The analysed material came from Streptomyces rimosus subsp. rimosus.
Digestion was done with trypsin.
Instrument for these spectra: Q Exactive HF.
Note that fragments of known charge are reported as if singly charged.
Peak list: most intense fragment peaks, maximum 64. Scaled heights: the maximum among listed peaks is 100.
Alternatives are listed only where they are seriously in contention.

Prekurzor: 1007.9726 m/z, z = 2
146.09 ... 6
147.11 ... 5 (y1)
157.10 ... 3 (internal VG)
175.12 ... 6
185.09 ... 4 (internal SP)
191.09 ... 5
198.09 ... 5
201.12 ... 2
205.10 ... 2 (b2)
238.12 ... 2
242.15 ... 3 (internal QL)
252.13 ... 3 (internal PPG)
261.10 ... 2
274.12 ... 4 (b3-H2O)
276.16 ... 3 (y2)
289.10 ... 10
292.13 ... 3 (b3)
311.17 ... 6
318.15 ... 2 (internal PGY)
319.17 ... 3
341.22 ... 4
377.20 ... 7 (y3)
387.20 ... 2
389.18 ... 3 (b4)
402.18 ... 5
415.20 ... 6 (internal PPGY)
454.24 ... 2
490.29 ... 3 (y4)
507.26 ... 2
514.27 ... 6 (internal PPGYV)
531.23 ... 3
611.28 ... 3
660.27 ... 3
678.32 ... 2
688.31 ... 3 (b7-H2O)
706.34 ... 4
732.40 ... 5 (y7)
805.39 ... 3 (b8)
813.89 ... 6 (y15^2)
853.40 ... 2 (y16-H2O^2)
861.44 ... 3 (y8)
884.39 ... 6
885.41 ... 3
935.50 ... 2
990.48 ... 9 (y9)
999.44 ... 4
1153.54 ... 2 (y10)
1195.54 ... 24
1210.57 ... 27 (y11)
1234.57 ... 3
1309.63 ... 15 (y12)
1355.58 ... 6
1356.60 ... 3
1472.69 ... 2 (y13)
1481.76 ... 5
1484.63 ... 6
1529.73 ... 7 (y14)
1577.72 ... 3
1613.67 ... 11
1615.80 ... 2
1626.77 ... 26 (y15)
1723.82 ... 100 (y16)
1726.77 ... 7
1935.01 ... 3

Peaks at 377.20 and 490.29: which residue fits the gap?
The step is 113.09; leucine or isoleucine (L/I) has residue mass 113.08 and matches it.

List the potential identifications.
{"FGSPPGYVGYEEGGQLTEK": "99%"}

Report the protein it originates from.
ATP-dependent Clp protease ATP-binding subunit ClpC1 (clpC4, A0ABY3Z1N9), residues 591 to 609.

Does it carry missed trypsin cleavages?
The peptide contains none.

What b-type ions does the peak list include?
b2, b3, b4 and b8.

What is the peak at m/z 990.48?
At m/z 990.48: y9, corresponding to the last 9 residues (EEGGQLTEK), charge 1+.